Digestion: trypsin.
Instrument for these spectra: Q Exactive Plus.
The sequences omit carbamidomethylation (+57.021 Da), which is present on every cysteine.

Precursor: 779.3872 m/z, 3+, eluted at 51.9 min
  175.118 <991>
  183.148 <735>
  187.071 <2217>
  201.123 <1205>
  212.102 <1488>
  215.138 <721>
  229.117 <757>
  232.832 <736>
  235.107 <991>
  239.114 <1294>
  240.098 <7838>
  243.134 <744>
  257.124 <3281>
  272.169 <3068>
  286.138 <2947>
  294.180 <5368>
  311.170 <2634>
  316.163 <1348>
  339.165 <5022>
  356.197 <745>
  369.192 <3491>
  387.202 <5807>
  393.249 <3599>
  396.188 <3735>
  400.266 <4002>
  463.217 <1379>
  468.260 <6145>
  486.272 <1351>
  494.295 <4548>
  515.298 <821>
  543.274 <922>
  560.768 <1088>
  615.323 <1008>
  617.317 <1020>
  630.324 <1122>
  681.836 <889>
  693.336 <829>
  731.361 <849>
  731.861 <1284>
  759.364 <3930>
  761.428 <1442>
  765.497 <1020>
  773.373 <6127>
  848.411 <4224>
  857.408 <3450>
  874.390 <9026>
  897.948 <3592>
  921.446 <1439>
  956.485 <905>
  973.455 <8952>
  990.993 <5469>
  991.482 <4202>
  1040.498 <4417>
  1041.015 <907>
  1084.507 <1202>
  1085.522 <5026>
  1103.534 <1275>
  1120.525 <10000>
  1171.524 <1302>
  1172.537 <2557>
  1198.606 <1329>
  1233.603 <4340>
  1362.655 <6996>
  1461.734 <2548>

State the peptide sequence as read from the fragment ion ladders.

The neutral mass calculated from the precursor m/z 779.3872 and charge 3+ is 2335.140 Da.

The y ladder begins at 19.018 (water plus a proton) and is read from the C-terminus:
y1 175.118: +156.100 = R
y2 272.169: +97.051 = P
y3 400.266: +128.097 = K
y4 515.298: +115.032 = D
y5 630.324: +115.026 = D
y6 759.364: +129.040 = E
y7 874.390: +115.026 = D
y8 973.455: +99.065 = V
y9 1120.525: +147.070 = F
y10 1233.603: +113.078 = L/I
y11 1362.655: +129.052 = E
y12 1461.734: +99.079 = V
From the last y ion to the intact peptide (MH+): 874.41 = a gap, not read here

The b ladder begins at 1.007 (a proton) and is read from the N-terminus:
b2 257.124: +256.117 = perhaps Q + Q
b3 356.197: +99.073 = V
b 1103.534: +747.337 = a gap, not read here

Between the cleavages of b 356.197 and y 1461.734, by the precursor mass: 519.22 = a gap, not read here

Together the steps give {256.117}V{519.22}VELFVDEDDKPR, with each open stretch written as its mass. Mass does not tell L from I, so L stands for either.

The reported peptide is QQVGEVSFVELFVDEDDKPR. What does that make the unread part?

256.117: QQ, 256.117 by calculation
519.22: GEVSF, 519.233 by calculation
Its calculated mass is 2335.133 Da, and the precursor gives 2335.140.

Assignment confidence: near certain, 99%
Annotated peaks:
- y1, 175.118
- int. GE, 187.071
- int. EV-CO, 201.123
- int. EL-CO, 215.138
- int. EV, 229.117
- int. SF, 235.107
- b2-H2O, 239.114
- b2-NH3, 240.098
- int. EL, 243.134
- b2, 257.124
- y2, 272.169
- int. VGE, 286.138
- b3-NH3, 339.165
- b3, 356.197
- b4-NH3, 396.188
- y3, 400.266
- int. EVSF, 463.217
- y4, 515.298
- y9(2+), 560.768
- y10(2+), 617.317
- y5, 630.324
- y11(2+), 681.836
- y12(2+), 731.361
- y12(2+) M+1, 731.861
- y6, 759.364
- p-H2O(3+), 773.373
- y14(2+), 848.411
- b8-H2O, 857.408
- y7, 874.390
- y15(2+), 897.948
- b9-H2O, 956.485
- y8, 973.455
- y17(2+), 990.993
- y18(2+), 1040.498
- b10-H2O, 1085.522
- b10, 1103.534
- y9, 1120.525
- b11-H2O, 1198.606
- y10, 1233.603
- y11, 1362.655
- y12, 1461.734